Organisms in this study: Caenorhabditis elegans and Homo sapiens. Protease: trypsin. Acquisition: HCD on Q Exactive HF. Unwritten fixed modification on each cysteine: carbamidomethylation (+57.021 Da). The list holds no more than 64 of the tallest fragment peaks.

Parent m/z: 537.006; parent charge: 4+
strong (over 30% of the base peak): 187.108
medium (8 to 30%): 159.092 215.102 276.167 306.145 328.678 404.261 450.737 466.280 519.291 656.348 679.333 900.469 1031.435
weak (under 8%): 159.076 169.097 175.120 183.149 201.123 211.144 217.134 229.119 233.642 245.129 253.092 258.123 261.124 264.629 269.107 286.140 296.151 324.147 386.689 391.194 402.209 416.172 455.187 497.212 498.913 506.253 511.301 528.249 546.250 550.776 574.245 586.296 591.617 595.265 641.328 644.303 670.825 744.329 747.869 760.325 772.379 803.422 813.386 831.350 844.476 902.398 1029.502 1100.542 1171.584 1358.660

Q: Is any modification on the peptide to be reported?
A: Negative.

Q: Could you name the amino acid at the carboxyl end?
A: It is lysine (K).

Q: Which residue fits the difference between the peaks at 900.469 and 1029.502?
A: gap=129.033; residue=glutamate (E); residue mass=129.043

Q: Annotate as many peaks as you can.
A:
y3 +TRK 404.261
y4 +D 519.291
y5 +H 656.348
y5^2 328.678
y6 +F 803.422
y6^2 402.209
y7 +P 900.469
y7^2 450.737
y8 +E 1029.502
y9 +A 1100.542
y9^2 550.776
y10 +A 1171.584
y10^2 586.296
y10^3 391.194
y11^2 +W 679.333
y12^2 +H 747.869
y12^3 498.913
y13^2 +M 813.386
y14^3 +F 591.617
y16^3 +SA 644.303
b2 +DV 215.102
y8-H2O^2 506.253
y11-NH3^2 670.825
a2 187.108
int SA 159.076
int PF-CO 217.134
int PF 245.129
int HD 253.092
int WA 258.123
int MH 269.107
int HW-CO 296.151
int SAF 306.145
int HW 324.147
int FMH 416.172
int MHW 455.187
int PFHD 497.212
Imm-W 159.092

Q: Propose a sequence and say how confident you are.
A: DVSAFMHWAAEPFHDTRK (prob. 99%)

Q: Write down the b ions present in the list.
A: b2.

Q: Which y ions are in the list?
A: y3, y4, y5, y6, y7, y8, y9, y10, y11, y12, y13, y14 and y16.

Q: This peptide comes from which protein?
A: Cytochrome c domain-containing protein (cyc-1, Q18853, Caenorhabditis elegans), residues 221 to 238.

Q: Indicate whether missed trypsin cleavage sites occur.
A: Missed cleavages: 1; C-terminal to R17.